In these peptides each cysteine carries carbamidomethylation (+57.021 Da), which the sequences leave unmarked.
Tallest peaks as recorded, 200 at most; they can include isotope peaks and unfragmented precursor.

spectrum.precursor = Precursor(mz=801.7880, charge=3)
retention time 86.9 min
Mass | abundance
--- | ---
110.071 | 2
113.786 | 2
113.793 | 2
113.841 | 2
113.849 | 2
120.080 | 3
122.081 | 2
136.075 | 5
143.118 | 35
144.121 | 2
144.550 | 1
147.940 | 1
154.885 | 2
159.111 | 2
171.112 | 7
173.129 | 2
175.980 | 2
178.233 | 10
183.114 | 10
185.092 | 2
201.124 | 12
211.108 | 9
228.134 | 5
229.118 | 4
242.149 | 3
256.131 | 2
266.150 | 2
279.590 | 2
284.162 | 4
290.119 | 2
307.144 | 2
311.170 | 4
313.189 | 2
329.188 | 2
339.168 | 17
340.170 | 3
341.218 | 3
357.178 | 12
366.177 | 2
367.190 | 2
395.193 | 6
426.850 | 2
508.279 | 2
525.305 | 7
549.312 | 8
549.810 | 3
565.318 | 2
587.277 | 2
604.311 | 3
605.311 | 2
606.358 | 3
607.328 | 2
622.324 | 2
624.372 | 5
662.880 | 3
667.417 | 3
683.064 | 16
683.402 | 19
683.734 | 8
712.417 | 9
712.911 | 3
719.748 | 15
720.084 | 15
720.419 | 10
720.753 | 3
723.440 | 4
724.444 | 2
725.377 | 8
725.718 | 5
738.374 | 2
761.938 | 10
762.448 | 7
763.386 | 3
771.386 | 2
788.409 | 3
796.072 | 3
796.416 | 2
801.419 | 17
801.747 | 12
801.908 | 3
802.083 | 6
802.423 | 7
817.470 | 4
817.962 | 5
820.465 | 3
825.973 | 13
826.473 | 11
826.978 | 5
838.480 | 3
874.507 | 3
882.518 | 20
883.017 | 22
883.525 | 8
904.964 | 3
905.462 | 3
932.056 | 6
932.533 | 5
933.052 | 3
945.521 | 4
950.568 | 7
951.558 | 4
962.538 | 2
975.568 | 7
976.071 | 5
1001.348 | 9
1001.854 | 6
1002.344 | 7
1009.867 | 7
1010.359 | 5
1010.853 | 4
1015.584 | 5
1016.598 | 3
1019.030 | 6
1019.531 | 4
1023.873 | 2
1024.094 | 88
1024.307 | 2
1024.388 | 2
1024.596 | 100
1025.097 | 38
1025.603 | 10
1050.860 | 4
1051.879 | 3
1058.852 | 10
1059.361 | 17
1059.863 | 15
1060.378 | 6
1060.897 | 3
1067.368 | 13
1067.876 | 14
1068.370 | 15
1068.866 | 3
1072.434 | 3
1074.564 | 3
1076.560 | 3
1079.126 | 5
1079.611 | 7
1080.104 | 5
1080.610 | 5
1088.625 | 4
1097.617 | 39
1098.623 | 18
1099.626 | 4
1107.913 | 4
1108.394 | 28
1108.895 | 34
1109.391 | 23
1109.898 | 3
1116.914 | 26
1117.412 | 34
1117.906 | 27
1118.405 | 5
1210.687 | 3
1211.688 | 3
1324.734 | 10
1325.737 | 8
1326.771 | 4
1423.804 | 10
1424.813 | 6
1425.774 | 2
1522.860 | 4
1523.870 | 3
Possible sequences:
#1 EVQPSVLQVVNLPLVERPVCK - 99%
Chemical formula: C107H183N29O31S | Theoretical neutral mass: 2402.3356 Da | Precursor error: +2.8 ppm | Matched intensity: 49% | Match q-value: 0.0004 | Protein: Prothrombin (F2, P00735) | Protein positions: 520-540 | Stretches of unproven order: E1-V2, P13-V15, E16-V19, C20-K21
Peak labels: 307.144 y2 +CK, 788.409 y6, 1097.617 y9 +PLV, 549.312 y9 2+, 1210.687 y10 +L, 1324.734 y11 +N, 662.880 y11 2+, 1423.804 y12 +V, 712.417 y12 2+, 1522.860 y13 +V, 761.938 y13 2+, 825.973 y14 2+ +Q, 882.518 y15 2+ +L, 932.056 y16 2+ +V, 975.568 y17 2+ +S, 1024.094 y18 2+ +P, 683.064 y18 3+, 229.118 b2 +EV, 357.178 b3 +Q, 1079.611 b10, 290.119 y2-NH3, 771.386 y6-NH3, 817.470 y14-NH3 2+, 1015.584 y18-NH3 2+, 1079.126 y19-H2O 2+, 211.108 b2-H2O, 339.168 b3-H2O, 622.324 b6-H2O, 962.538 b9-H2O, 201.124 a2, 329.188 a3, 185.092 int(PS), 228.134 int(VQ), 242.149 int(LQ), 266.150 int(PSV-H2O), 284.162 int(PSV), 313.189 int(VVN), 341.218 int(VLQ), 525.305 int(PSVLQ), 624.372 int(PSVLQV), 340.170 b3-H2O M+1, 549.810 y9 2+ M+1, 683.402 y18 3+ M+1, 683.734 y18 3+ M+2, 826.473 y14 2+ M+1, 826.978 y14 2+ M+2, 883.017 y15 2+ M+1, 883.525 y15 2+ M+2, 976.071 y17 2+ M+1, 1024.596 y18 2+ M+1, 1025.097 y18 2+ M+2, 1025.603 y18 2+ M+3, 1080.610 b10 M+1, 1098.623 y9 M+1, 1099.626 y9 M+2, 1211.688 y10 M+1, 1325.737 y11 M+1, 1424.813 y12 M+1, 1523.870 y13 M+1

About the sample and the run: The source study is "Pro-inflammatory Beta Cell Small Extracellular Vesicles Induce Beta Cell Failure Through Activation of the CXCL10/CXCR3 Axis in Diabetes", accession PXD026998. The sample originates from Mus musculus. Sample conditions: strain: MIN6; material: small extracellular vesicles from beta cells. Proteins were subjected to digestion with trypsin. These are HCD spectra acquired on Orbitrap Fusion Lumos.